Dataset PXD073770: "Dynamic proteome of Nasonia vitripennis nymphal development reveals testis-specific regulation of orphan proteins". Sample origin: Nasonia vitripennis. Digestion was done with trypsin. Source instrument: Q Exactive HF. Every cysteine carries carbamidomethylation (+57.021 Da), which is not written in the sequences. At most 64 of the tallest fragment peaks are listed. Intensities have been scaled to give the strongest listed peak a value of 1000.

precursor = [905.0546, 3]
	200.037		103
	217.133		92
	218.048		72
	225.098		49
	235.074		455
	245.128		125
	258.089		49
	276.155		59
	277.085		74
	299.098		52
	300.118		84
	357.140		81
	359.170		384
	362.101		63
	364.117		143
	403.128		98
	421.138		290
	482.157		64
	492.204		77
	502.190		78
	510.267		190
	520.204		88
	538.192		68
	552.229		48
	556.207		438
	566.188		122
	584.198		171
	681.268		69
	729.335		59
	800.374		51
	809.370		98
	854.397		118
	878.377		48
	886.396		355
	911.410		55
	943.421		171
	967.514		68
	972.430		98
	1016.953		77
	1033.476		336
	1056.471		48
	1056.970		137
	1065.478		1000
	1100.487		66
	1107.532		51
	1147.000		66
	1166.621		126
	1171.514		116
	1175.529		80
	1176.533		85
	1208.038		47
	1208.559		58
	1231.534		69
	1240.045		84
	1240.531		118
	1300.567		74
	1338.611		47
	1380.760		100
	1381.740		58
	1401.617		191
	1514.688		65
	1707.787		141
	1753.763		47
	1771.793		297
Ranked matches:
#1 SM[Oxidation]EGYPFNPCLTEAQYKEM[Oxidation]EEK | 0.99
Mods: oxidation on M2 and oxidation on M19; Molecular formula: C116H173N27O42S3; Theoretical neutral mass: 2712.1394 Da; Precursor mass error: +1.0 ppm; Share of listed intensity explained: 81%; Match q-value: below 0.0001; Neutral mass: 2712.142 Da
Fragment matches: 217.133: int PF-CO, 235.074: b2, 245.128: int PF, 258.089: int PC, 276.155: y2, 277.085: int M[Oxidation]E, 300.118: b3-CH4SO, 357.140: b4-CH4SO, 359.170: int PFN, 364.117: b3, 403.128: b4-H2O, 421.138: b4, 520.204: b5-CH4SO, 552.229: y4, 556.207: a5, 566.188: b5-H2O, 584.198: b5, 681.268: b6, 729.335: int PFNPCL, 809.370: y6, 854.397: y14-CH4SO++, 886.396: y14++, 943.421: y15++, 972.430: y7, 1016.953: b17++, 1033.476: y17-CH4SO++, 1056.471: y17-H2O++, 1056.970: y17-NH3++, 1065.478: y17++, 1100.487: y8, 1107.532: y9-CH4SO, 1147.000: y18++, 1171.514: y9, 1175.529: y19++, 1208.038: y20-CH4SO++, 1231.534: y20-NH3++, 1240.045: y20++, 1300.567: y10, 1401.617: y11, 1514.688: y12, 1707.787: y14-CH4SO, 1753.763: y14-H2O, 1771.793: y14